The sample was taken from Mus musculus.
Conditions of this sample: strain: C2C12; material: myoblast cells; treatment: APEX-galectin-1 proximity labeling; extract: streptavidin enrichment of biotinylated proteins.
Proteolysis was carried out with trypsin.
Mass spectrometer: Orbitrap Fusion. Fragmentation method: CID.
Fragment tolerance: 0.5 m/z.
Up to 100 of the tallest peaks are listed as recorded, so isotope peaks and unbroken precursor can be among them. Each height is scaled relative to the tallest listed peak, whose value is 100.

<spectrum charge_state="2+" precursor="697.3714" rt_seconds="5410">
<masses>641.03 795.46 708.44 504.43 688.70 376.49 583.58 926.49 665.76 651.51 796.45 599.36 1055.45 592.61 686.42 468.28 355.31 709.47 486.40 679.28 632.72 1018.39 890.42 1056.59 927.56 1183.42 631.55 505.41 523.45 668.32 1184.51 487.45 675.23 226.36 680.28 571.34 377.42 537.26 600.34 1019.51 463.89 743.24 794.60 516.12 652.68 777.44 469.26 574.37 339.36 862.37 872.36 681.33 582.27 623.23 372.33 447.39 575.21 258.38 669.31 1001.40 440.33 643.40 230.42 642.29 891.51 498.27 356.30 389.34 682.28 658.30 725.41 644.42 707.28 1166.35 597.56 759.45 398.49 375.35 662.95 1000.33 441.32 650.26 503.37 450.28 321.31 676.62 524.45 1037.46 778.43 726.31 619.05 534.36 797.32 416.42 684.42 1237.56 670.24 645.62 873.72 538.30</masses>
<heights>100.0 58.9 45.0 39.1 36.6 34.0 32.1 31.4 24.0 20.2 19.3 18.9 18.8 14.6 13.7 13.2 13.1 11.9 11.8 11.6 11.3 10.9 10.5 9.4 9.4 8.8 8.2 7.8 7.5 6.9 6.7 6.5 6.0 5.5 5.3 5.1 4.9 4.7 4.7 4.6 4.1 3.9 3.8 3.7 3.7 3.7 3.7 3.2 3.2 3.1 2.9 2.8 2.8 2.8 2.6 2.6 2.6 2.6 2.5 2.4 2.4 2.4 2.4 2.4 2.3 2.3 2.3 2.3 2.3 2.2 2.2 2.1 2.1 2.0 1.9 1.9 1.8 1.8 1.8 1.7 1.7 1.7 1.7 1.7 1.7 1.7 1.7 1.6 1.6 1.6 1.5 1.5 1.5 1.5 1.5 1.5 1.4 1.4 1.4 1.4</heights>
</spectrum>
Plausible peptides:
1) LPQEMSGFQK(tmt) (0.99)
PTMs: a TMT 6/10/11-plex tag on K10
Elemental formula: C59[13C]4H101N14[15N]O18S
Calculated monoisotopic mass: 1392.7274 Da
Error: +0.6 ppm
Cleavages seen: 9 of 9
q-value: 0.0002
From protein: Complement component receptor 1-like protein (Cr1l, Q64735)
Neutral mass: 1392.728 Da
Explained peaks:
* 339.36 = b3
* 376.49 = y1
* 377.42 = y1 isotope
* 440.33 = a4
* 463.89 = y6++
* 468.28 = b4
* 469.26 = b4 isotope
* 486.40 = y2-H2O
* 504.43 = y2
* 505.41 = y2 isotope
* 571.34 = a5
* 582.27 = b5-NH3
* 583.58 = y8-H2O++
* 592.61 = y8++
* 599.36 = b5
* 600.34 = b5 isotope
* 641.03 = y9++
* 651.51 = y3
* 652.68 = y3 isotope
* 658.30 = a6
* 668.32 = b6-H2O
* 686.42 = b6
* 688.70 = p-H2O++
* 708.44 = y4
* 709.47 = y4 isotope
* 725.41 = b7-H2O
* 743.24 = b7
* 777.44 = y5-H2O
* 795.46 = y5
* 796.45 = y5 isotope
* 872.36 = b8-H2O
* 890.42 = b8
* 891.51 = b8 isotope
* 926.49 = y6
* 927.56 = y6 isotope
* 1001.40 = b9-NH3
* 1018.39 = b9
* 1019.51 = b9 isotope
* 1055.45 = y7
* 1056.59 = y7 isotope
* 1183.42 = y8
* 1184.51 = y8 isotope